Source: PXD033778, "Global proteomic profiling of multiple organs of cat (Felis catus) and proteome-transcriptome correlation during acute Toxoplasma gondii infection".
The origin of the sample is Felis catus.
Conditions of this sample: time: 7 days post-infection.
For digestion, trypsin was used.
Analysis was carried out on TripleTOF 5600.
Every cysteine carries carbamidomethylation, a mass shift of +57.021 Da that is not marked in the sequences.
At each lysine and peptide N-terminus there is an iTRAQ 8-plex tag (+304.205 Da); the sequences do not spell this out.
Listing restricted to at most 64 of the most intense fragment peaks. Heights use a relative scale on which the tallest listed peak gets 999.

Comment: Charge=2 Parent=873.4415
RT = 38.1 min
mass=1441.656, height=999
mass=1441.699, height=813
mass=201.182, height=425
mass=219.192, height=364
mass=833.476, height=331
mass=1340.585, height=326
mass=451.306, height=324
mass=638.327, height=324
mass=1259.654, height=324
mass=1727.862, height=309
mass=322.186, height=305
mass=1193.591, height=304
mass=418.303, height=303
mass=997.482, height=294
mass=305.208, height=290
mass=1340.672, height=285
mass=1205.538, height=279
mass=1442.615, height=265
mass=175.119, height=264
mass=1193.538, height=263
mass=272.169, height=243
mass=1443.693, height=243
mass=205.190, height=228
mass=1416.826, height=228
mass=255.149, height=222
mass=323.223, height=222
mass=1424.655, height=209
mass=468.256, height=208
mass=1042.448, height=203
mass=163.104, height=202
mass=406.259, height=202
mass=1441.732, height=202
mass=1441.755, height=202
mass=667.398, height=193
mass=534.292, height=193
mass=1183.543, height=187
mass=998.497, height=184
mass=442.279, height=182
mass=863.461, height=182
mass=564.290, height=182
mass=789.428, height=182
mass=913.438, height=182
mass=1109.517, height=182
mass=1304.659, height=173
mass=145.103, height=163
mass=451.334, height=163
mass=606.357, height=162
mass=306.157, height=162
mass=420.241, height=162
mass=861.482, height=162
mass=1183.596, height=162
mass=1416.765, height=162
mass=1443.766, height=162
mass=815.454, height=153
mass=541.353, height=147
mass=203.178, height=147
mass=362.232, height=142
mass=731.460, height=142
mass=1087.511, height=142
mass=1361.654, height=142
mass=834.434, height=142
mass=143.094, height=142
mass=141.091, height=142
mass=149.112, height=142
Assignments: [(175.119, "y1"), (272.169, "y2"), (442.279, "y4"), (541.353, "y5"), (406.259, "b1"), (913.438, "b5"), (1205.538, "b7"), (1361.654, "b9"), (255.149, "y2-NH3"), (815.454, "y7-H2O")]
Ranked matches:
- TFNMDEYVGLPR (90%)
Formula: C71[13C]7H120N19[15N]O23S
Calculated monoisotopic mass: 1744.8761 Da
Explained intensity: 13%
Backbone bonds with an ion: 7 of 11
Observed mass: 1744.868 Da
Stretches of unproven order: F2-D5, E6-Y7